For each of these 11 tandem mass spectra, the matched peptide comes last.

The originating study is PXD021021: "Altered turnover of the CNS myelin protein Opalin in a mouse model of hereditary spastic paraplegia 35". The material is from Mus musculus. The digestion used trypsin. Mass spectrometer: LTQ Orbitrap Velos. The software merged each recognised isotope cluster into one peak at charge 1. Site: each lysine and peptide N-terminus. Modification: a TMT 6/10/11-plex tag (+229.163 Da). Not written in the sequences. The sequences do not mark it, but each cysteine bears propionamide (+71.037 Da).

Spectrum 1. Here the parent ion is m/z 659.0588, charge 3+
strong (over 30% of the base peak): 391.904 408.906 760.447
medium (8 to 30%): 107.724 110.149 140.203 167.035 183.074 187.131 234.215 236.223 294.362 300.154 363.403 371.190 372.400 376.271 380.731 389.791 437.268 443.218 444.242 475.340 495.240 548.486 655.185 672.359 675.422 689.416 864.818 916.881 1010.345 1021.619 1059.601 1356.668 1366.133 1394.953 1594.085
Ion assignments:
300.154 internal-LAD
371.190 internal-LQE
376.271 y1
475.340 y2
675.422 y4
689.416 b4
760.447 b5
1059.601 b8
Suggested sequence: QFLAALADLQEAVK [very likely, 90%]

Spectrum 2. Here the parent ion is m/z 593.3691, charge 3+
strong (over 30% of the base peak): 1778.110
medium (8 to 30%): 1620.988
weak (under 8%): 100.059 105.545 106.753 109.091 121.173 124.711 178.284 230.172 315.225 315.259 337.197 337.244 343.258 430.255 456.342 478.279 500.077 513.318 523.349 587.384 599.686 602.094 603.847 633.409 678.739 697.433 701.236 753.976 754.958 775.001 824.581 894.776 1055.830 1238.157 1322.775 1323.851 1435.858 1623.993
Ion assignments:
230.172 intact tag
315.259 a1
343.258 b1
456.342 b2
513.318 y5
633.409 b7++
697.433 b9++
753.976 b10++
1322.775 y10
1435.858 y11
1778.110 p
Suggested sequence: ILPPEKEGALPR [very likely, 90%]

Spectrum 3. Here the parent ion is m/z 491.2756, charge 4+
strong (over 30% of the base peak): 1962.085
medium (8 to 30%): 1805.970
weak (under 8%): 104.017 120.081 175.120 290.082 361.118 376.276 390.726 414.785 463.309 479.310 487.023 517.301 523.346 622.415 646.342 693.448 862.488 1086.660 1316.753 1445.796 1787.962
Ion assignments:
175.120 y1
414.785 b3++
479.310 b4++
487.023 p-NH3++++
517.301 y3
646.342 y4
1086.660 b5
1316.753 b7
1445.796 b8
1787.962 b10
1962.085 p
Suggested sequence: QIKEETEEWRR [very likely, 90%]

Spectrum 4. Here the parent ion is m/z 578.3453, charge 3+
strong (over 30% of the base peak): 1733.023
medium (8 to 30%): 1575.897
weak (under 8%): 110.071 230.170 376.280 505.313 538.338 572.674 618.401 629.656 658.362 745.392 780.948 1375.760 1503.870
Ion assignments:
230.170 intact tag
376.280 y1
505.313 y2
538.338 y7++
572.674 p-NH3+++
618.401 y3
658.362 b4
745.392 b5
1733.023 p
Suggested sequence: GLEESITRLEK [very likely, 90%]

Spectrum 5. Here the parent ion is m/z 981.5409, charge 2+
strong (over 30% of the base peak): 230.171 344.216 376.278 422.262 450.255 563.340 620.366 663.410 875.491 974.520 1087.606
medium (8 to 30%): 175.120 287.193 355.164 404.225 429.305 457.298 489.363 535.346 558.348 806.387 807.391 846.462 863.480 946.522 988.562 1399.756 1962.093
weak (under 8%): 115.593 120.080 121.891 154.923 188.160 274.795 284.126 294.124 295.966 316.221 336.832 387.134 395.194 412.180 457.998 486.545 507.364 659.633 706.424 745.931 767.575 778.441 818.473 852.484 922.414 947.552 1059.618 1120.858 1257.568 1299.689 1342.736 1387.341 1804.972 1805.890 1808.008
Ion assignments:
230.171 intact tag
284.126 internal-GPE
287.193 b1
355.164 internal-PEQ
376.278 y1
387.134 internal-PDC
422.262 a2
450.255 b2
489.363 y2
535.346 a3
563.340 b3
620.366 b4
663.410 y3
778.441 y4
846.462 b6
875.491 y5
946.522 a7
974.520 b7
1087.606 b8
1299.689 b10
1342.736 y9
1399.756 y10
1962.093 p
Suggested sequence: GYLGPEQLPDCLK [near certain, 99%]

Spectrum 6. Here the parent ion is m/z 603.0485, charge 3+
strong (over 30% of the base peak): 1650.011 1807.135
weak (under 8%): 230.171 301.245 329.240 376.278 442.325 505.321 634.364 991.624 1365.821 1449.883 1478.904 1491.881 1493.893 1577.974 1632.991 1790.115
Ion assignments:
230.171 intact tag
301.245 a1
329.240 b1
376.278 y1
442.325 b2
505.321 y2
634.364 y3
991.624 y4
1365.821 y7
1478.904 y8
1807.135 p
Suggested sequence: VINFLKEEK [very likely, 90%]

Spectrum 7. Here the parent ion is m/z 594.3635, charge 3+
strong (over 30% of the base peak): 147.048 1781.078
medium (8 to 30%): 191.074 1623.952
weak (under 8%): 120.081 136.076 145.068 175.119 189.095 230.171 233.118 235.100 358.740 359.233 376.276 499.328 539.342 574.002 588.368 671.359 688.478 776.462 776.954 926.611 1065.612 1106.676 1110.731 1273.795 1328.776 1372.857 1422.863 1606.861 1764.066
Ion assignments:
120.081 immonium F
136.076 immonium Y
175.119 y1
230.171 intact tag
358.740 b2++
499.328 b5++
671.359 y5
688.478 a2
926.611 b4
1065.612 y9
1110.731 b6
1273.795 b7
1372.857 b8
1422.863 y10
1781.078 p
Suggested sequence: EKPLALYVFSR [near certain, 99%]

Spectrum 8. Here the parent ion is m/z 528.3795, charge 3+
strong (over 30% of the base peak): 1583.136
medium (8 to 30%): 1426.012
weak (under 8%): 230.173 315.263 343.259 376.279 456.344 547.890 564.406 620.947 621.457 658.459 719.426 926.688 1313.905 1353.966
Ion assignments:
230.173 intact tag
315.263 a1
343.259 b1
376.279 y1
456.344 b2
547.890 b6++
564.406 y6++
620.947 y7++
926.688 b4
1583.136 p
Suggested sequence: LILKPAIK [very likely, 90%]

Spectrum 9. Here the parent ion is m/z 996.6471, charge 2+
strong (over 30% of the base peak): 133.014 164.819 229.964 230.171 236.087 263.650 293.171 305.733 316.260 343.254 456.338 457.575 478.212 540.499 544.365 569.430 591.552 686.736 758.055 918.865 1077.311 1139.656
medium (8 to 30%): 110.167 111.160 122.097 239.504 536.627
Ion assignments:
230.171 intact tag
343.254 b1
456.338 b2
544.365 y3
569.430 b3
Suggested sequence: ILLPDTNLLLLPAK [very likely, 90%]

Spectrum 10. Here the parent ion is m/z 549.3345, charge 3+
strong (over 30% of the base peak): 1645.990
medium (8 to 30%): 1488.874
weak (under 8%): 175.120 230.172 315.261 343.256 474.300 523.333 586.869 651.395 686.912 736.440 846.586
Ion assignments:
175.120 y1
230.172 intact tag
315.261 a1
343.256 b1
523.333 y7++
586.869 b6++
651.395 b7++
686.912 b8++
736.440 b9++
1645.990 p
Suggested sequence: LEETKLEAVR [very likely, 90%]

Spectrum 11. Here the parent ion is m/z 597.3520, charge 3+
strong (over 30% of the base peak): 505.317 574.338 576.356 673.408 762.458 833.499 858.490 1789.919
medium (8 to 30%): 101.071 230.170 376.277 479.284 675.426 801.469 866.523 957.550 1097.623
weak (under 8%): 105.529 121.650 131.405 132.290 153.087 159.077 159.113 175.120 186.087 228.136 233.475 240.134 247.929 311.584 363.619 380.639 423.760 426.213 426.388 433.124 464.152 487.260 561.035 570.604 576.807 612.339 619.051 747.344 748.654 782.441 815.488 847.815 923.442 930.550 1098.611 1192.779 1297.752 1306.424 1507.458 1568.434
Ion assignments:
101.071 immonium Q
159.077 internal-AS
186.087 internal-QG
228.136 internal-VQ
230.170 intact tag
376.277 y1
505.317 y2
574.338 b4
576.356 y3
673.408 b5
675.426 y4
762.458 y5
801.469 b6
815.488 y6-H2O
833.499 y6
858.490 b7
957.550 b8
1097.623 b10-H2O
1098.611 b10-NH3
Suggested sequence: TSGVVQGVASVAEK [near certain, 99%]